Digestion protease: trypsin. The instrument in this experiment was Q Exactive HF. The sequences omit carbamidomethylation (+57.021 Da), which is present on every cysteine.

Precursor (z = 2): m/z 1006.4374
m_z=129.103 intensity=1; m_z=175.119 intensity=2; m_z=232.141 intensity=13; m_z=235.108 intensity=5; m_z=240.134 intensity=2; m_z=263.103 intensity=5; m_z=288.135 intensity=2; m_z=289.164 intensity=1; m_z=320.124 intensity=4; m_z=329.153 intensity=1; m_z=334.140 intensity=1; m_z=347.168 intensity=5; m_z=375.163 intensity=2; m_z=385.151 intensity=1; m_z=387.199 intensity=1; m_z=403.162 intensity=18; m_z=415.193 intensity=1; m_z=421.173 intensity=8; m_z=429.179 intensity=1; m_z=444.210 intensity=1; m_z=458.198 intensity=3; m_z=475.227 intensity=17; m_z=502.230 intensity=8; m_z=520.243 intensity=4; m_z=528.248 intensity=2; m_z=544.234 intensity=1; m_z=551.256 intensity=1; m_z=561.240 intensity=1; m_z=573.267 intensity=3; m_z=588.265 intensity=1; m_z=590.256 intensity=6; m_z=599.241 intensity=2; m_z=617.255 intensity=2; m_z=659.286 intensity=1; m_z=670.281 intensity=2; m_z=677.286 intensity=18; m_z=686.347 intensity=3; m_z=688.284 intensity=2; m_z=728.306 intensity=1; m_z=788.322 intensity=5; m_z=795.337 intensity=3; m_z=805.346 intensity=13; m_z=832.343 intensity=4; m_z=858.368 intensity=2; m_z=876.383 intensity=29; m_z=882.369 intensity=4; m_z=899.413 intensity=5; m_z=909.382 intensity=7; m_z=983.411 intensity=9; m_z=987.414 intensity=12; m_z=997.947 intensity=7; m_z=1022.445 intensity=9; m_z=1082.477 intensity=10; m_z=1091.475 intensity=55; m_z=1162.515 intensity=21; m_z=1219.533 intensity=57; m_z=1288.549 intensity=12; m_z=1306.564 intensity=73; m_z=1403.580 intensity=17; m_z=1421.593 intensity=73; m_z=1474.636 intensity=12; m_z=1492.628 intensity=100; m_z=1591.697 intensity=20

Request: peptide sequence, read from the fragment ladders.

Precursor m/z = 1006.4374, charge = 2+, neutral mass = 2010.860 Da.

y series, C-terminal residue first, counted from water plus a proton (19.018):
y1 175.119: +156.101 = R
y2 232.141: +57.022 = G
y3 347.168: +115.027 = maybe D
y4 475.227: +128.059 = Q
y5 590.256: +115.029 = D
y6 677.286: +87.030 = S
y7 805.346: +128.060 = Q
y8 876.383: +71.037 = A
y10 1091.475: +215.092 = a gap consistent with N + T, or Q + S
y11 1162.515: +71.040 = A
y12 1219.533: +57.018 = G
y13 1306.564: +87.031 = S
y14 1421.593: +115.029 = D
y15 1492.628: +71.035 = A
y16 1591.697: +99.069 = V
Gap between the last y ion and the whole peptide (MH+): 420.17 = an unresolved gap

b series, read from the N-terminus, starting from a proton (1.007):
b2 263.103: +262.096 = a gap consistent with D + F, or M + M
b3 320.124: +57.021 = G
b4 421.173: +101.049 = T
b5 520.243: +99.070 = V

Putting the steps together: {262.096}GTVADSGA{215.092}AQSDQ{115.027}GR. This is not a full sequence.

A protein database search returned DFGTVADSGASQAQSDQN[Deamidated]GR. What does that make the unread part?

DF accounts for the 262.096 gap (calc. 262.095).
SQ accounts for the 215.092 gap (calc. 215.091).
N[Deamidated] accounts for the 115.027 gap (calc. 115.027).
The whole peptide comes to 2010.852 Da, against 2010.860 measured.

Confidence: high
Fragment matches: 175.119 [y(1)] | 232.141 [y(2)] | 235.108 [a(2)] | 263.103 [b(2)] | 320.124 [b(3)] | 347.168 [y(3)] | 403.162 [b(4)-18] | 415.193 [int SQAQ] | 421.173 [b(4)] | 458.198 [y(4)-17] | 475.227 [y(4)] | 502.230 [b(5)-18] | 520.243 [b(5)] | 573.267 [b(6)-18] | 590.256 [y(5)] | 677.286 [y(6)] | 788.322 [y(7)-17] | 805.346 [y(7)] | 832.343 [b(9)-18] | 858.368 [y(8)-18] | 876.383 [y(8)] | 987.414 [y(9)-17] | 1091.475 [y(10)] | 1162.515 [y(11)] | 1219.533 [y(12)] | 1288.549 [y(13)-18] | 1306.564 [y(13)] | 1403.580 [y(14)-18] | 1421.593 [y(14)] | 1492.628 [y(15)] | 1591.697 [y(16)]